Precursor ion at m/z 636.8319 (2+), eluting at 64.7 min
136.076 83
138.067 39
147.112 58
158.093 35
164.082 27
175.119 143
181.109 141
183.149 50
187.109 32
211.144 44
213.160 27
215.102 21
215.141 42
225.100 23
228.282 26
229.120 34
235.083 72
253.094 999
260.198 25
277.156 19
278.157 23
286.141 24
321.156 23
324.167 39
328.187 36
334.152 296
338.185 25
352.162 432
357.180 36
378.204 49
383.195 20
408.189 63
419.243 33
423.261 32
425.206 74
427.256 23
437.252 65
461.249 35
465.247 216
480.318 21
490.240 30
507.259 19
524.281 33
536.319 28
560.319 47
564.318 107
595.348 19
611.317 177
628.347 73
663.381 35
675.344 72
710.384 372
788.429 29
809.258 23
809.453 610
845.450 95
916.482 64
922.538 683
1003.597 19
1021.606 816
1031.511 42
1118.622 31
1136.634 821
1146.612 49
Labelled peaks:
y(1) +R	175.119
y(5)	461.249
y(6) +V	560.319
y(7) +D	675.344
y(8) +I	788.429
y(9) +G	845.450
y(10) +A	916.482
y(11) +D	1031.511
b(4)	357.180
y(1)-NH3	158.093
y(11)-H2O++	507.259
Peptide candidates:
#1 AGLDAGIDVGASAR: 90%
Monoisotopic mass: 1271.6470 Da | Error: +1.8 ppm | Share of listed intensity explained: 8% | Bonds covered: 8 of 13 | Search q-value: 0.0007 | Observed mass: 1271.649 Da
Likely interfering peptide: HDVIVVSVSYR, 2+, precursor 637.35. Ions: b(2) 253.094, y(2) 338.185, b(3) 352.162, b(4) 465.247, y(4) 524.281, b(5) 564.318, y(5) 611.317, b(6) 663.381, y(6) 710.384, y(7) 809.453, y(8) 922.538, y(9) 1021.606, y(10) 1136.634

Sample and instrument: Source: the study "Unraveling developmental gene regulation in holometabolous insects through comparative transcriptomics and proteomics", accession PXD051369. Source species: Bombyx mori. Sample details: material: whole animal; time: pupa, day 3 post-pupation; stage: pupa. Protein cleavage by trypsin. Instrument used: Orbitrap Exploris 480. Fragmentation used: HCD.